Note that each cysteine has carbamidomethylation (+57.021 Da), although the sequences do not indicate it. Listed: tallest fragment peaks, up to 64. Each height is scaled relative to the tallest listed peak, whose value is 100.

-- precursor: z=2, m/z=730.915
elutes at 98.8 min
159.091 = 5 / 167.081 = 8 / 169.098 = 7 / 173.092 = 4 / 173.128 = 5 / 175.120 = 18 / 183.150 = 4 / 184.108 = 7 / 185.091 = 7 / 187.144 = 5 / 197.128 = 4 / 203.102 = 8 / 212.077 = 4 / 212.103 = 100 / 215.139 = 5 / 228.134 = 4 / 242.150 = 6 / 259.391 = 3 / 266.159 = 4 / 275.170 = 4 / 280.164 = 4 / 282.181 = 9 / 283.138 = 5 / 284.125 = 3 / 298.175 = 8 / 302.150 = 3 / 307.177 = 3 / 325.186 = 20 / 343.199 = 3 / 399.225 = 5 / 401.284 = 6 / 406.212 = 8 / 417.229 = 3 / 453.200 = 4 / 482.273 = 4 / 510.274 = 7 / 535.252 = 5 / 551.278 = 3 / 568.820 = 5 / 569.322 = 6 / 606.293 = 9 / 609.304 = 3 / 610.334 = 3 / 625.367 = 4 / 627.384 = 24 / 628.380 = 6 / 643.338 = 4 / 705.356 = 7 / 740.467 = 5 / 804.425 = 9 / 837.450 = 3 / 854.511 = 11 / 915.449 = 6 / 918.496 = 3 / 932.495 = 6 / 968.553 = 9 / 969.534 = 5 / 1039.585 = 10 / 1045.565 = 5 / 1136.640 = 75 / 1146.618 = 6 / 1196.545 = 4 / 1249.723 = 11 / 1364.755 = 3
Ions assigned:
y(1) +R 175.120
y(3) +LI 401.284
y(5) +PE 627.384
y(6) +I 740.467
y(7) +N 854.511
y(8) +N 968.553
y(9) +A 1039.585
y(10) +P 1136.640
y(10)(2+) 568.820
y(11) +L 1249.723
y(11)(2+) 625.367
b(2) +PN 212.103
b(3) +L 325.186
b(3)-18 307.177
a(2) 184.108
PA internal 169.098
NL internal 228.134
LPA internal 282.181
PAN internal 283.138
y(10)(2+)+i 569.322
Proposed peptide: PNLPANNIPELIR (prob. 99%)
Mods: none
Formula: C65H109N19O19
Bonds covered: 9 of 12
Taxon: Cupriavidus metallidurans
Observed mass: 1459.815 Da
Stretches of unproven order: P1-N2, P9-E10

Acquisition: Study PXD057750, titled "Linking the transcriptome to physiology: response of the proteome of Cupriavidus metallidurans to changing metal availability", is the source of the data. Sample species: Cupriavidus metallidurans CH34. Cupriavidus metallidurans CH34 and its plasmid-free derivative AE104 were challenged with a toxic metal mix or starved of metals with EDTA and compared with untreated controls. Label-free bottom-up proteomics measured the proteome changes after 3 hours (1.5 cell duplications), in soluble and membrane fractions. Conditions of this sample: medium: Tris-buffered mineral salt medium with sodium gluconate. Digested with trypsin. Precursors were fragmented using HCD; instrument: Orbitrap Exploris 480.